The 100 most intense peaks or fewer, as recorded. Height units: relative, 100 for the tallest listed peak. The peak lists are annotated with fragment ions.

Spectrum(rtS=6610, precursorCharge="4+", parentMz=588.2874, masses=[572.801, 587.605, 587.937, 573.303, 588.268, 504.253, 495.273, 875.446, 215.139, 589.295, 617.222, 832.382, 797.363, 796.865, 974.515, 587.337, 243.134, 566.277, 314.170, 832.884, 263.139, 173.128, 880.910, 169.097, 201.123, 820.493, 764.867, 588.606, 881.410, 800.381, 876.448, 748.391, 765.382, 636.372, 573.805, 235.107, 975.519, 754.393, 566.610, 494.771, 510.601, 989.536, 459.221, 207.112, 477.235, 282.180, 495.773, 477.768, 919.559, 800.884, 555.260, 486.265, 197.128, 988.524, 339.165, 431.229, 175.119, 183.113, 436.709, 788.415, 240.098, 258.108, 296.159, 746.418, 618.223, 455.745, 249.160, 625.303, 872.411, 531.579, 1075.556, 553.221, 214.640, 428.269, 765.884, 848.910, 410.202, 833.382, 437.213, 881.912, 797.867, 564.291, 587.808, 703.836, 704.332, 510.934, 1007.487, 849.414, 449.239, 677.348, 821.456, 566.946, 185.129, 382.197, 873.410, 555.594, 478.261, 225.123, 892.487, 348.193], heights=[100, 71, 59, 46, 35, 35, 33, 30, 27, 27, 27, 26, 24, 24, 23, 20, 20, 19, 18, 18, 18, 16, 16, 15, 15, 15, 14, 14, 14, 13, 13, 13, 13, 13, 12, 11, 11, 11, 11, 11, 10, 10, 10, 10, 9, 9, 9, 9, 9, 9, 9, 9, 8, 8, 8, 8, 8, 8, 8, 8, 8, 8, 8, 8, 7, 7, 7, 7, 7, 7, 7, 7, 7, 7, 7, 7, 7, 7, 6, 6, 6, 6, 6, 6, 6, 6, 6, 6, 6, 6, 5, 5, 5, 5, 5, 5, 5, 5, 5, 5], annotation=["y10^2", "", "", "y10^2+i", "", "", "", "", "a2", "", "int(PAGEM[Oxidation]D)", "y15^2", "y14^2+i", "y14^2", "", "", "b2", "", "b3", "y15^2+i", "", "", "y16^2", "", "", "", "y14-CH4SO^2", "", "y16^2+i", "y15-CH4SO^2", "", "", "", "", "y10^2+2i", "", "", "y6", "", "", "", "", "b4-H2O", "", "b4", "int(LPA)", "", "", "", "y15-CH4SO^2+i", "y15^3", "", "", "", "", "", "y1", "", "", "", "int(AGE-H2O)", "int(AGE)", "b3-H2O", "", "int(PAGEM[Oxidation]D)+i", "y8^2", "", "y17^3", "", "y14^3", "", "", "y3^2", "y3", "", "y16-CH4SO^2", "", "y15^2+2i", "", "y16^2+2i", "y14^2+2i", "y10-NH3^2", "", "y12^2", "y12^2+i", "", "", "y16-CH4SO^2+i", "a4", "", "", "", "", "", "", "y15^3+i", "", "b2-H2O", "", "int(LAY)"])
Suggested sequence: ELAYLPAGEM[Oxidation]DPHGVPNDRPR
Confidence: 0.99
Modifications: oxidation on M10 | Precursor error: +1.4 ppm | Matched intensity: 44% | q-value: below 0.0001 | Precursor neutral mass: 2349.120 Da

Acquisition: Experimental condition: organism: Synechococcus; treatment: cyanophage infection. The protein sample was treated with trypsin for digestion. Tandem mass spectra were obtained on Q Exactive by means of HCD fragmentation.